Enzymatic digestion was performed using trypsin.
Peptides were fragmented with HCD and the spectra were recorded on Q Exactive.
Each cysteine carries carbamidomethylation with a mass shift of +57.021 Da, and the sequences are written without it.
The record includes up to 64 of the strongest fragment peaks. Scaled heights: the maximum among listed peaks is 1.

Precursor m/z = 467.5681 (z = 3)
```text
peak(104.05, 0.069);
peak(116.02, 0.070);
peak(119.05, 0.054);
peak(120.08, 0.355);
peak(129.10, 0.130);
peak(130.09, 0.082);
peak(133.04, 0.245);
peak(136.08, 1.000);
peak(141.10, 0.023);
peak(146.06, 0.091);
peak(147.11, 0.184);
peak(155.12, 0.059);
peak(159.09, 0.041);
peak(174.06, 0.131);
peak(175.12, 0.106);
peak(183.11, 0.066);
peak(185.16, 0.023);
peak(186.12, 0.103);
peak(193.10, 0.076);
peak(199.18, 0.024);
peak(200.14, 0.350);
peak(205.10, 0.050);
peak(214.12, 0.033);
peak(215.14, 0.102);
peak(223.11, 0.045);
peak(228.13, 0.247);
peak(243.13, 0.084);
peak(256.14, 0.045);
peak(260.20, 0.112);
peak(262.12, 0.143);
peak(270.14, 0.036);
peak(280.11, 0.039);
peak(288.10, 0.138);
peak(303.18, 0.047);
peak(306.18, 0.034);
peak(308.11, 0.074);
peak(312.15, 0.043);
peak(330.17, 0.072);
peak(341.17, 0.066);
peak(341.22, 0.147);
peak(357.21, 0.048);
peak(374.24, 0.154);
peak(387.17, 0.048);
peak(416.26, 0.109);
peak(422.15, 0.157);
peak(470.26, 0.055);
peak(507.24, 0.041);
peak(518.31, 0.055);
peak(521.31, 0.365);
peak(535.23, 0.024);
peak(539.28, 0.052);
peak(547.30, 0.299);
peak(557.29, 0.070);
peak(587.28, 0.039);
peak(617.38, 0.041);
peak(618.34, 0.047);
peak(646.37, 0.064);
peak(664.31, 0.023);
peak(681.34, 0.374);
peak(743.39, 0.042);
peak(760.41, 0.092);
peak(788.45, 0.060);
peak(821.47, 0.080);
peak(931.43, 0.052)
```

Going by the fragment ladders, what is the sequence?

Taking the precursor at m/z 467.5681 with its charge of 3+, we get a neutral mass of 1399.682 Da.

y ladder, read from the C-terminal end, beginning with water plus a proton (19.018):
y1 147.11: +128.09 = K
y2 260.20: +113.09 = L/I
y3 374.24: +114.04 = N
y4 521.31: +147.07 = F
y5 681.34: +160.03 = C(+57.02)
y7 931.43: +250.09 = a mass that would fit S + Y
Last y ion to MH+: 469.26 = a stretch that the mass alone does not identify

b ions: N-terminus first, starting mass one proton (1.007):
b2 228.13: +227.12 = a mass that would fit A + R, or L/I + N, or Q + V
b3 341.22: +113.09 = L/I
b4 470.26: +129.04 = E
b5 557.29: +87.03 = S

Across the two ladders, b 557.29 to the complement of y 681.34: 163.07 = Y

The steps fix [227.12 Da]LESYCFNLK, where a mass stands for residues that they leave open. Any L could be I.

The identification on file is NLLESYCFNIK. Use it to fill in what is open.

The gap of 227.12 is NL, calculated 227.127.
Its calculated mass is 1399.681 Da, and the precursor gives 1399.682.

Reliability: firm
Ions assigned:
136.08: imm(Y)
681.34: y5
521.31: y4
120.08: imm(F)
200.14: a2
228.13: b2
133.04: imm(C(cam))
147.11: y1
422.15: int CFN
374.24: y3
341.22: b3
262.12: int FN
129.10: y1-H2O
260.20: y2
215.14: int LE-CO
243.13: int LE
130.09: y1-NH3
308.11: int CF
330.17: int LES
557.29: b5
341.17: y5(2+)
470.26: b4
931.43: y7
539.28: b5-H2O
357.21: y3-NH3
312.15: int LES-H2O
280.11: int CF-CO
587.28: y9(2+)
535.23: int CFNI
664.31: y5-NH3